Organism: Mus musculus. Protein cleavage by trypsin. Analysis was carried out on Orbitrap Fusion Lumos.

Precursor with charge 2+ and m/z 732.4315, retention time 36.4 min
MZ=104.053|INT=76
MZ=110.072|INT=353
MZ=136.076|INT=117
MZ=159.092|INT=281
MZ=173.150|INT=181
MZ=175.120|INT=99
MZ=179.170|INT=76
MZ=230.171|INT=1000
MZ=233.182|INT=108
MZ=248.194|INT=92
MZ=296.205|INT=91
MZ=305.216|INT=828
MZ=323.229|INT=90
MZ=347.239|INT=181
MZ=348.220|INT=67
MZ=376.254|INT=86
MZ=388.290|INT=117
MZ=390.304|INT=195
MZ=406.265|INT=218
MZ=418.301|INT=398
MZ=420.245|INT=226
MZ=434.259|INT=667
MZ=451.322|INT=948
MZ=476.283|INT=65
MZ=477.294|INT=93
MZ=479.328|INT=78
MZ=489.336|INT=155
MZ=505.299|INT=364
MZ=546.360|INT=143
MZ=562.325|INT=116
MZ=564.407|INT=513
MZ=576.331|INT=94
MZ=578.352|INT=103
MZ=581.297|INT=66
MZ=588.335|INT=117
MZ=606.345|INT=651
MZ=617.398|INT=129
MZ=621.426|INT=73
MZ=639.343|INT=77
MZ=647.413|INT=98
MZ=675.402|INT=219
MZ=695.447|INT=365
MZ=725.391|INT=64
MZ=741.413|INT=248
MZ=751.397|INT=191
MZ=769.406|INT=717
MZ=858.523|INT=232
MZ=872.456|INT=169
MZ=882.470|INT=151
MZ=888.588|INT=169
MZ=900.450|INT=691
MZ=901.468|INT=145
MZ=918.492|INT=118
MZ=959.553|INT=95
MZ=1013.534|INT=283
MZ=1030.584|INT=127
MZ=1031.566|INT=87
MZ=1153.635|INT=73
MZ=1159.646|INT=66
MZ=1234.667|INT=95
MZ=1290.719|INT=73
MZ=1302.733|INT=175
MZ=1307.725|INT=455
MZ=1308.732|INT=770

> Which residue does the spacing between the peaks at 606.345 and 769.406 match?
The gap equals 163.061 and corresponds to tyrosine (Y), which has a residue mass of 163.063.

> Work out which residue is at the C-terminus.
Lysine, written K.

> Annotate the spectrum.
immonium M = 104.053; immonium Y = 136.076; whole tag = 305.216; a1 = 406.265; b1 = 434.259; y1 = 451.322; b2 = 505.299; y2 = 564.407; a3 = 578.352; b3-H2O = 588.335; b3 = 606.345; y3 = 695.447; a4 = 741.413; b4-H2O = 751.397; b4 = 769.406; a5 = 872.456; b5 = 900.450; y5 = 959.553; b6 = 1013.534

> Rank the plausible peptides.
[TMTpro]-EATYMLK[TMTpro] (prob. 99%)

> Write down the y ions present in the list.
y1, y2, y3 and y5.

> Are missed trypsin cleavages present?
No site was missed.